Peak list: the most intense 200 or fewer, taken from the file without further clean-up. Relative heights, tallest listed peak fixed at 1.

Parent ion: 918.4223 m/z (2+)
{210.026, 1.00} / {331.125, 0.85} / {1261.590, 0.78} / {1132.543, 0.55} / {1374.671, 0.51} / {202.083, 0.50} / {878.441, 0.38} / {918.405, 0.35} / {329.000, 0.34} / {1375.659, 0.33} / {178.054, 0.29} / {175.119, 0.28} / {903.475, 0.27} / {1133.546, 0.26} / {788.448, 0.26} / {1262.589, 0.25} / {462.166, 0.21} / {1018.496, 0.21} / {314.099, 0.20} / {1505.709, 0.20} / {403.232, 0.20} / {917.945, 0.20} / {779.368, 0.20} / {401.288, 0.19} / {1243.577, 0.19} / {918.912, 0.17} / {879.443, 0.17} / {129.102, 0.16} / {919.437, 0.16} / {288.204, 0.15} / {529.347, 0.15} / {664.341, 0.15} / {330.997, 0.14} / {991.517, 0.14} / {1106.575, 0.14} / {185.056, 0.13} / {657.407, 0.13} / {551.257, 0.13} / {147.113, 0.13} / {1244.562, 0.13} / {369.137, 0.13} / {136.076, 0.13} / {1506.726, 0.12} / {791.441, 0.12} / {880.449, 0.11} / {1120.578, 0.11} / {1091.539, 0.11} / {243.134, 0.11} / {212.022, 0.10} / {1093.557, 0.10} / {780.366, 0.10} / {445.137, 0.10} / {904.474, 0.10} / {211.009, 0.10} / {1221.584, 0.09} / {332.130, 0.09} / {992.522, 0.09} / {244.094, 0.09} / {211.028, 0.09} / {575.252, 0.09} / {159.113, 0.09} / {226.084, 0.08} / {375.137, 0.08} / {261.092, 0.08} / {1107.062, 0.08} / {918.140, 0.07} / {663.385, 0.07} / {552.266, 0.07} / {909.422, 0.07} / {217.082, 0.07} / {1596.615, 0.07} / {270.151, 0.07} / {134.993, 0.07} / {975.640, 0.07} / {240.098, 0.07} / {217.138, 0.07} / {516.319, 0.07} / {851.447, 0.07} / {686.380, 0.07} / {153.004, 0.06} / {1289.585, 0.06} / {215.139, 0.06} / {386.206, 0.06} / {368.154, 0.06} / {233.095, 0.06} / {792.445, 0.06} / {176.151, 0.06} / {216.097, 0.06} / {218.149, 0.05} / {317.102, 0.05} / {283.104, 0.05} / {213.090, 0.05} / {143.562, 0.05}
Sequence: SNEMLENDDMQQLLR
Chance of being right: 0.90
Modified residues: none
Elemental formula: C73H122N22O29S2
Calculated mass: 1834.8189 Da
Mass error: +6.0 ppm
Intensity explained: 48%
Cleavages seen: 13 of 14
Measured neutral mass: 1834.830 Da
Order not fixed by the main ion series: S1-N2
Assignments:
175.119,y1
288.204,y2
401.288,y3
529.347,y4
657.407,y5
788.448,y6
903.475,y7
1018.496,y8
1132.543,y9
1261.590,y10
1374.671,y11
1505.709,y12
202.083,b2
331.125,b3
462.166,b4
575.252,b5
1243.577,y10-H2O
1244.562,y10-NH3
185.056,b2-NH3
314.099,b3-NH3
445.137,b4-NH3
909.422,parent-H2O^2+
215.139,internal LE-CO
216.097,internal NE-CO
226.084,internal NE-H2O
233.095,internal EM-CO
243.134,internal LE
244.094,internal NE
261.092,internal EM
375.137,internal NEM
332.130,b3 13C
904.474,y7 13C
1133.546,y9 13C
1262.589,y10 13C

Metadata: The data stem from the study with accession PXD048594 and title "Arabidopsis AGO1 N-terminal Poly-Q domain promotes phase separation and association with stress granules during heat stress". The sample was taken from Arabidopsis thaliana. Experimental condition: material: seedlings, GFP immunoprecipitate. Digestion was done with trypsin. Spectrometer: Q Exactive Plus.